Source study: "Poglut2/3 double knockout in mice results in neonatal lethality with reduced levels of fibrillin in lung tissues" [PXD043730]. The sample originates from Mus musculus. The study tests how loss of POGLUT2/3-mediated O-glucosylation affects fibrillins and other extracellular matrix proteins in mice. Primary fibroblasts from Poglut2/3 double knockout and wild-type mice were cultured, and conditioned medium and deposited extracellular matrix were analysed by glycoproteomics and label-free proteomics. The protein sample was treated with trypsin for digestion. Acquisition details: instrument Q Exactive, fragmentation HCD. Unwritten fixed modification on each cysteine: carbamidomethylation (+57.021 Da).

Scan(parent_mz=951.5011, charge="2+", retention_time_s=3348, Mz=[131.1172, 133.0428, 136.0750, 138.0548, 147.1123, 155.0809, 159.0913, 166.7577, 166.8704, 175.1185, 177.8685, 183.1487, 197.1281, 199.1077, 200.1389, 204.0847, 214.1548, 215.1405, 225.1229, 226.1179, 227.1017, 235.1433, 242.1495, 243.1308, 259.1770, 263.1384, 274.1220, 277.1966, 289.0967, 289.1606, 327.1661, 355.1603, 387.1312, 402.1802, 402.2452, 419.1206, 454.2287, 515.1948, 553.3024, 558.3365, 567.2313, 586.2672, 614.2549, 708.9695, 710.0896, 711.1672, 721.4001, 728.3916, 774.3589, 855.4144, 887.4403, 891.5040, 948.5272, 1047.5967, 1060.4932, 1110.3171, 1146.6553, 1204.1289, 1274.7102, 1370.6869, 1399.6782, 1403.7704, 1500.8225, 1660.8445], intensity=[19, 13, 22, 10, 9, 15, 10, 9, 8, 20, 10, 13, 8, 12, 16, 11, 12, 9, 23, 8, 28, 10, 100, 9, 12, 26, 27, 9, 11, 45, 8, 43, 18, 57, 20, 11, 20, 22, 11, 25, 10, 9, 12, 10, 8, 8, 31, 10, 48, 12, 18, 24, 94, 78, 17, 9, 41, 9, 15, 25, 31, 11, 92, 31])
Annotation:
175.12 → y(1)
289.16 → y(2)
402.25 → y(3)
558.34 → y(5)
721.40 → y(6)
891.50 → y(8)
948.53 → y(9)
1047.60 → y(10)
1146.66 → y(11)
1274.71 → y(12)
1403.77 → y(13)
1500.82 → y(14)
1660.84 → y(15)
242.15 → b(2)
402.18 → b(3)
855.41 → b(7)
225.12 → b(2)-NH3
214.15 → a(2)
199.11 → int. PE-CO
227.10 → int. PE
289.10 → int. QC
355.16 → int. PEQ
387.13 → int. CPE
454.23 → int. PEQV
515.19 → int. QCPE
133.04 → Imm-C(cam)
136.08 → Imm-Y
Matches:
1. IQCPEQVVGGIYGVLNR - 99%
Modifications: only the fixed ones
Elemental formula: C83H136N24O25S
Theoretical neutral mass: 1900.9829 Da
Precursor error: +2.5 ppm
Protein match: Elongation factor 2 (Eef2, P58252)
Location: 749-765
Observed mass: 1900.988 Da
Residues the ladder does not order: I1-Q2, G10-I11, G13-V14